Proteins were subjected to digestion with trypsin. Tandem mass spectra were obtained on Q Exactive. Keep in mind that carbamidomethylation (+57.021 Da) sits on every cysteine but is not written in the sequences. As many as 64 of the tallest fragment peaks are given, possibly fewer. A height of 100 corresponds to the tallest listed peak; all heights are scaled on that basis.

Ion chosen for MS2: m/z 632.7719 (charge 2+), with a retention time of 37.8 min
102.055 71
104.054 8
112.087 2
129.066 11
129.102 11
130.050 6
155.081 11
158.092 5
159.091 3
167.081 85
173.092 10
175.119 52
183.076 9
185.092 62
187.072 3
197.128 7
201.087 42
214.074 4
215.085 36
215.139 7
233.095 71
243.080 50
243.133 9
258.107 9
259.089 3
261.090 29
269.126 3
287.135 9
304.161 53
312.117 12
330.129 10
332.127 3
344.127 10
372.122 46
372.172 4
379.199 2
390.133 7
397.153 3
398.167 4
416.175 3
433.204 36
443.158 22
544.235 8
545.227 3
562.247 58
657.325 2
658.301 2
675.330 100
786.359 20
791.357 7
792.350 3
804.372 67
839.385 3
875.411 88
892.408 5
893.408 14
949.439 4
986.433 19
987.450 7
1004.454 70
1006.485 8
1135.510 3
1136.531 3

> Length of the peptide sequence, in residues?
10 amino acid residues.

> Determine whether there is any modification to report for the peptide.
None.

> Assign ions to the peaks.
175.119 -> y1 +R, 304.161 -> y2 +E, 433.204 -> y3 +E, 562.247 -> y4 +E, 675.330 -> y5 +L, 804.372 -> y6 +E, 875.411 -> y7 +A, 1004.454 -> y8 +E, 261.090 -> b2 +EM, 390.133 -> b3 +E, 158.092 -> y1-NH3, 287.135 -> y2-NH3, 416.175 -> y3-NH3, 544.235 -> y4-H2O, 657.325 -> y5-H2O, 658.301 -> y5-NH3, 786.359 -> y6-H2O, 243.080 -> b2-H2O, 372.122 -> b3-H2O, 443.158 -> b4-H2O, 102.055 -> a1, 233.095 -> a2, 173.092 -> internal-EA-CO, 183.076 -> internal-EA-H2O, 201.087 -> internal-EA, 215.139 -> internal-EL-CO, 243.133 -> internal-EL, 312.117 -> internal-EAE-H2O, 330.129 -> internal-EAE, 332.127 -> internal-MEA, 104.054 -> M immonium, 112.087 -> R-NH3 immonium

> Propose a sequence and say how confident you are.
EMEAELEEER (0.99)

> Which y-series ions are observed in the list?
y1, y2, y3, y4, y5, y6, y7 and y8.

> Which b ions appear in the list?
b2 and b3.